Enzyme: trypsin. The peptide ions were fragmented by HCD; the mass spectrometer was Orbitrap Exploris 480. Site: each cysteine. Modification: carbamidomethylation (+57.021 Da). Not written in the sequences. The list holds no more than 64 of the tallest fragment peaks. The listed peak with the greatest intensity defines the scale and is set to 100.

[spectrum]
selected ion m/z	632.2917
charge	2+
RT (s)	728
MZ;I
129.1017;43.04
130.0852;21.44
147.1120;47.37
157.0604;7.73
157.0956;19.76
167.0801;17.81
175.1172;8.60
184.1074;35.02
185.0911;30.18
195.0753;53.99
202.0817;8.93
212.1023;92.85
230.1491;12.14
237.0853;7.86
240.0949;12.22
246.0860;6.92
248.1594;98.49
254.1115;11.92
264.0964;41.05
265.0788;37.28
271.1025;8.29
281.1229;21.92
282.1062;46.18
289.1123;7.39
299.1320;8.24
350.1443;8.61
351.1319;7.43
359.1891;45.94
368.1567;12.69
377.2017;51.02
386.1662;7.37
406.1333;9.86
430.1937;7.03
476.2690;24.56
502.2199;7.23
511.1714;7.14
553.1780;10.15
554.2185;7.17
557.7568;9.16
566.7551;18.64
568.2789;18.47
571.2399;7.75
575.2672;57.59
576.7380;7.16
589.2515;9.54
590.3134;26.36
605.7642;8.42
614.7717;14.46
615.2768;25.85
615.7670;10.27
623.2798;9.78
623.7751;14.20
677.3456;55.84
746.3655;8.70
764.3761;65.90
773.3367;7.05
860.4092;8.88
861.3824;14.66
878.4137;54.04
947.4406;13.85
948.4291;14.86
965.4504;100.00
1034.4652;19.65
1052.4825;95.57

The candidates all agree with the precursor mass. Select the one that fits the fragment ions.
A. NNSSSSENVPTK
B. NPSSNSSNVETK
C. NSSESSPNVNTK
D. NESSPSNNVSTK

B

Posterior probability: 99%
Assigned peaks: 129.10 is y1-H2O, 130.09 is y1-NH3, 147.11 is y1, 157.10 is int PS-CO, 167.08 is int PS-H2O, 184.11 is a2, 185.09 is int PS, 195.08 is b2-NH3, 202.08 is int SN, 212.10 is b2, 230.15 is y2-H2O, 248.16 is y2, 271.10 is int SSN-H2O, 281.12 is b3-H2O, 282.11 is b3-NH3, 289.11 is int SSN, 299.13 is b3, 359.19 is y3-H2O, 368.16 is b4-H2O, 377.20 is y3, 386.17 is b4, 430.19 is int SNVE, 476.27 is y4, 566.76 is y11-NH3++, 575.27 is y11++, 590.31 is y5, 623.28 is precursor-H2O++, 623.78 is precursor-NH3++, 677.35 is y6, 746.37 is y7-H2O, 764.38 is y7, 860.41 is y8-H2O, 878.41 is y8, 947.44 is y9-H2O, 948.43 is y9-NH3, 965.45 is y9, 1034.47 is y10-H2O, 1052.48 is y10